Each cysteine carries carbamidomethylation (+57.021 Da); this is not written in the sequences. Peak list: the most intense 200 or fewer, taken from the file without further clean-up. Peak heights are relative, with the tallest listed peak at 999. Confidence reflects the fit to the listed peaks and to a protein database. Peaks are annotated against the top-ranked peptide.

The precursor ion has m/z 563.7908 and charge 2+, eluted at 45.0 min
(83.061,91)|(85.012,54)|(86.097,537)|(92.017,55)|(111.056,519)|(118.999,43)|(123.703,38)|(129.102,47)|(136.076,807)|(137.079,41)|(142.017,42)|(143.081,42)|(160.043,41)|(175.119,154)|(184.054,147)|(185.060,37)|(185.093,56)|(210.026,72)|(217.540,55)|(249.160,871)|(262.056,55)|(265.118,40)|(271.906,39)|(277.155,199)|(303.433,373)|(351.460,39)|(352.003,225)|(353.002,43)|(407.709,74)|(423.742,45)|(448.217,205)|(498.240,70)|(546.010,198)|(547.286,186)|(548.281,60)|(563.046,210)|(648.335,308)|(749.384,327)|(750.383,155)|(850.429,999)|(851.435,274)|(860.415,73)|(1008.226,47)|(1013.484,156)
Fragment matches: 175.119 [y1 +R], 448.217 [y4 +SGE], 547.286 [y5 +V], 648.335 [y6 +T], 749.384 [y7 +T], 850.429 [y8 +T], 1013.484 [y9 +Y], 277.155 [b2 +LY], 498.240 [y9-H2O²⁺], 249.160 [a2], 265.118 [internal-YT], 86.097 [immonium L/I], 136.076 [immonium Y], 137.079 [immonium Y M+1], 750.383 [y7 M+1], 851.435 [y8 M+1]
ID: LYTTTVSGER - high, 99%
Modified residues: none
Elemental formula: C48H79N13O18
Theoretical neutral mass: 1125.5666 Da
Mass error: +0.4 ppm
Share of listed intensity explained: 65%
Taxon: Drosophila virilis
Observed mass: 1125.567 Da
Order taken from the database: S7-E9

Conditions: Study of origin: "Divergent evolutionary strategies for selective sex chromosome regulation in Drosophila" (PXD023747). Organism of origin: Drosophila virilis. Recorded for this sample: treatment: FLAG pull-down of MSL2vir-FLAG; extract: anti-FLAG affinity purification, on-bead tryptic digest. Proteolysis was carried out with trypsin. The mass spectrometer used was Q Exactive HF, with HCD as the fragmentation method.